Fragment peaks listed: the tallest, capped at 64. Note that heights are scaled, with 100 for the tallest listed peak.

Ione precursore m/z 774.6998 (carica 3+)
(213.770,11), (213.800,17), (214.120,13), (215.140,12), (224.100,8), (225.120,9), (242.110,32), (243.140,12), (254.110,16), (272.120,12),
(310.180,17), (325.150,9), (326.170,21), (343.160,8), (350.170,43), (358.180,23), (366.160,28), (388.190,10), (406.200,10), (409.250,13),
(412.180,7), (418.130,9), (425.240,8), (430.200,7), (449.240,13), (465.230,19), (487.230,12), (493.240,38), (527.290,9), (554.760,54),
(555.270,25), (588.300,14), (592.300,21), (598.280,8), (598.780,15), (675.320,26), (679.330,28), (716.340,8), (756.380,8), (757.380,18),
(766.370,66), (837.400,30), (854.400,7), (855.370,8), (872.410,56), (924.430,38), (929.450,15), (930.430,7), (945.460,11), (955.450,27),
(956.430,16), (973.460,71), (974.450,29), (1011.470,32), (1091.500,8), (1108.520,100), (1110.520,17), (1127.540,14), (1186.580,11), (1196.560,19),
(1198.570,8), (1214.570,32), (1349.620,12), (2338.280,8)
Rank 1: QRLETEDTPGSPSSASSVSSGSR
Probability correct: 99%
Lower-ranked matches: n/a
Modified residues: none
Elemental formula: C91H152N30O41
Monoisotopic mass: 2321.0731 Da
Precursor mass error: +1.9 ppm
Bonds covered: 14 of 22
What each peak is: internal TPGS at 343.16; y4-H2O at 388.19; y4 at 406.20; b8++ at 487.23; y5 at 493.24; b4 at 527.29; y12++ at 554.76; b10-H2O++ at 555.27; y6 at 592.30; y13++ at 598.28; b11-H2O++ at 598.78; y15++ at 675.32; y7 at 679.33; b6 at 757.38; y8 at 766.37; y9 at 837.40; b7-H2O at 854.40; b7-NH3 at 855.37; b7 at 872.41; y10 at 924.43; a8 at 945.46; b8-H2O at 955.45; b8-NH3 at 956.43; b8 at 973.46; y11 at 1011.47; y12-NH3 at 1091.50; y12 at 1108.52; b10-NH3 at 1110.52; b10 at 1127.54; b11-H2O at 1196.56; b11 at 1214.57; y15 at 1349.62

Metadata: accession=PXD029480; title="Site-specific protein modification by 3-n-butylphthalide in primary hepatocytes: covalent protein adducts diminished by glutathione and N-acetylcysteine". The sample originates from Rattus norvegicus. Digest: trypsin. The instrument in this experiment was Q Exactive HF-X.